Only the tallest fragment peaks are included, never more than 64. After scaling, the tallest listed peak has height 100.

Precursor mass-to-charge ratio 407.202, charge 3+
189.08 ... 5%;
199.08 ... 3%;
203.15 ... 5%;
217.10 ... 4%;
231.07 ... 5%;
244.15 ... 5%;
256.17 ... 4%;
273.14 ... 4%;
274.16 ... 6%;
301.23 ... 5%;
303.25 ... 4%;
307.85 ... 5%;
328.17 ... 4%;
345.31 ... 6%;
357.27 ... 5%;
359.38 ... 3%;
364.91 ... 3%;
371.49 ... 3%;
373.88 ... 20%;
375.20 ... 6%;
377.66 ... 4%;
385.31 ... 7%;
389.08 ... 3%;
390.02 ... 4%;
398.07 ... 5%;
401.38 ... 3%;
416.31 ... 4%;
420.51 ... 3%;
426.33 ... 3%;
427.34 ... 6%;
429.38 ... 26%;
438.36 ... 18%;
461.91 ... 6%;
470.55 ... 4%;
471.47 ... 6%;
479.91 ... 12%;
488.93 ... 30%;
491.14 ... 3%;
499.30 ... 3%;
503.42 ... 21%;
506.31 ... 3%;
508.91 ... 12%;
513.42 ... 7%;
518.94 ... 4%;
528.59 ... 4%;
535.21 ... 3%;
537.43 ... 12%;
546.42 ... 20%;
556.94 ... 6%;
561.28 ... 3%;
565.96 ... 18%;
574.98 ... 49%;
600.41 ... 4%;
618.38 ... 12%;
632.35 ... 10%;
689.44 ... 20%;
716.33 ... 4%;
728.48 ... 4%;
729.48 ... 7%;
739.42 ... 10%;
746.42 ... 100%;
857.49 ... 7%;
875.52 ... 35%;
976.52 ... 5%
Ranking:
* AGDTEGGESLRK | 0.99
Mods: none; Elemental formula: C48H82N16O21; Calculated mass: 1218.5840 Da; Bond coverage: 10 of 11; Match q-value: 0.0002; Order not shown by the fragments: R11-K12
Identified fragments: 303.25 [y2] | 416.31 [y3] | 503.42 [y4] | 632.35 [y5] | 689.44 [y6] | 746.42 [y7] | 373.88 [y7 2+] | 875.52 [y8] | 438.36 [y8 2+] | 976.52 [y9] | 488.93 [y9 2+] | 546.42 [y10 2+] | 574.98 [y11 2+] | 244.15 [b3] | 728.48 [y7-H2O] | 429.38 [y8-H2O 2+] | 479.91 [y9-H2O 2+] | 565.96 [y11-H2O 2+] | 537.43 [b11 2+ or y10-H2O 2+]

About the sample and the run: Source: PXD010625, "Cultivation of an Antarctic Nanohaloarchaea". Conditions of this sample: run type: fraction series; organism: Candidatus Nanohaloarchaeum antarcticus with Halorubrum lacusprofundi (enrichment co-culture); material: cells (whole cell protein extract); extract: SDS-PAGE gel slice, in-gel trypsin digest; fraction: gel slice below 52 kDa. Proteolysis was carried out with trypsin. MS/MS acquired on Orbitrap Fusion Lumos. MS2 resolution: low (0.5 m/z tolerance).